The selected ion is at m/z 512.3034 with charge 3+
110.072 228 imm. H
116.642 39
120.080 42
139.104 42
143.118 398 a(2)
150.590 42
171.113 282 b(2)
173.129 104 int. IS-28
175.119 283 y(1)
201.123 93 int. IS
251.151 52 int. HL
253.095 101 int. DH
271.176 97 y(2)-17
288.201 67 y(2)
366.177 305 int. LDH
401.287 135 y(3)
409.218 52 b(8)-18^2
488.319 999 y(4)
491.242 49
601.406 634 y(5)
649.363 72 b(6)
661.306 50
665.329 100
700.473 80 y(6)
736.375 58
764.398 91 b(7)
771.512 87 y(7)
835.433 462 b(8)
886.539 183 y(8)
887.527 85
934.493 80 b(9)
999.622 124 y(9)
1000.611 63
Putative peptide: VALDHLDAVISLIR
Posterior probability: 99%
PTMs: none | Theoretical neutral mass: 1533.8879 Da | Explained intensity: 90% | Bond coverage: 10 of 13 | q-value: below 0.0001 | Observed mass: 1533.888 Da | Order not fixed by the main ion series: V1-A2, L3-H5

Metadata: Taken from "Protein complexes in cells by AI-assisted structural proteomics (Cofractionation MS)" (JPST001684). Sample organism: Bacillus subtilis subsp. subtilis str. 168. Conditions of this sample: strain: 168. The peptides result from digestion with trypsin. Spectra from Q Exactive.